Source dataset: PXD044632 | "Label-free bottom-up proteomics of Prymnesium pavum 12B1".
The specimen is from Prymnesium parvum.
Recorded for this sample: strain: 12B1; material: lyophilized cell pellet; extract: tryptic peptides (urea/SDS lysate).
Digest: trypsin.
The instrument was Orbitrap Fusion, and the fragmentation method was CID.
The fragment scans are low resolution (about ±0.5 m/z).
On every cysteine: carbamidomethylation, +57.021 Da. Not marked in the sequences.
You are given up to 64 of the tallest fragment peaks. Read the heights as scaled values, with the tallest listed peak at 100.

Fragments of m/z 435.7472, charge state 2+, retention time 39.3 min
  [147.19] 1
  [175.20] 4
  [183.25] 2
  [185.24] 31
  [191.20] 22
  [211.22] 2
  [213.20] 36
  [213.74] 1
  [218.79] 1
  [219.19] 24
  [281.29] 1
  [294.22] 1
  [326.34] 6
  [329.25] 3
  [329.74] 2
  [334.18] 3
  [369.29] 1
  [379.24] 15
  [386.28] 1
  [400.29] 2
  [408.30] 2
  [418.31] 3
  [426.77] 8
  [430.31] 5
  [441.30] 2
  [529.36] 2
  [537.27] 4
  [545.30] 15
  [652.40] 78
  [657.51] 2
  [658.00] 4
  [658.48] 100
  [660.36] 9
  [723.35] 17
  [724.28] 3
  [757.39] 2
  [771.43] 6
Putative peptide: VLLDGPEK
How sure: 0.99
Molecular formula: C39H67N9O13
Mass error: -6.9 ppm
Intensity explained: 50%
Bond coverage: 5 of 7
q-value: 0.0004
Organism: Prymnesium parvum
Measured neutral mass: 869.480 Da
Assigned peaks:
y1 147.19
a2 185.24
b2 213.20
b3 326.34
p-H2O 2+ 426.77
y4 430.31
b4 441.30
y5 545.30
y6 658.48
y7 771.43